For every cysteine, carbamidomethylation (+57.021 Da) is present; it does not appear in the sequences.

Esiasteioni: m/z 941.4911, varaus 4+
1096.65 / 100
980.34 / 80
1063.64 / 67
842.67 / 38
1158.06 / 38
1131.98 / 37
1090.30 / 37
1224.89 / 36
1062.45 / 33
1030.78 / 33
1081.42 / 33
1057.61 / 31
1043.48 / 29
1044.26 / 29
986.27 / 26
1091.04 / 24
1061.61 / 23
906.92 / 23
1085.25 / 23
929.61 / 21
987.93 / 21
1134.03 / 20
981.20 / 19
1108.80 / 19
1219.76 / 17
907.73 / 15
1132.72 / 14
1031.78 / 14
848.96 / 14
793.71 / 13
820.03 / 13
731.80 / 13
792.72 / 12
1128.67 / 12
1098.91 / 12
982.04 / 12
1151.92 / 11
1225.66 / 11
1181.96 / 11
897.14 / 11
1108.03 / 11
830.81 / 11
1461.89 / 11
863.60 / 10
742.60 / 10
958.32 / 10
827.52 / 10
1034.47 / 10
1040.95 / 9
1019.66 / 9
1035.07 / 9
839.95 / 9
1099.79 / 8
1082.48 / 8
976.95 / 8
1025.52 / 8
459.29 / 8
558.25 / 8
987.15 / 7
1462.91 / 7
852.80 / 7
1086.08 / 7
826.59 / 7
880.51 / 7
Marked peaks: 742.60: y14(2+), 842.67: y16(2+) +VT, 986.27: y19(2+) +GTE, 1043.48: y20(2+) +D, 1108.03: y21(2+) +E, 1181.96: y22(2+) +F, 1025.52: y28(3+), 1063.64: y29(3+) +N, 1096.65: y30(3+) +V, 1158.06: y32(3+) +AI, 897.14: b15(2+), 1040.95: b18(2+) +GTE, 1090.30: b19(2+) +V, 1224.89: b22(2+) +TPA, 459.29: b4-18, 558.25: b5-18, 906.92: y17(2+) or y25(3+)
Putative peptide: EYAIVNLDQLNKFEDGTEVTPALLVESGVVKN[+0.9840]EK (prob. 0.70)
Precursor neutral mass: 3761.935 Da

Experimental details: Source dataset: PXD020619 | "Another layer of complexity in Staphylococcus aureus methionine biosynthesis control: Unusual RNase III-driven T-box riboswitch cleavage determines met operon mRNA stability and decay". The sample is from Staphylococcus aureus subsp. aureus str. Newman. Experimental condition: strain: Newman; material: cells; medium: chemically defined medium without methionine; treatment: methionine addition after methionine deprivation; dose: 10 mM methionine; time: 240 min after methionine addition; method: Orbitrap Elite, label-free. Cleavage enzyme: trypsin. These are CID spectra. Fragments were measured at unit resolution, so match them within 0.5 m/z.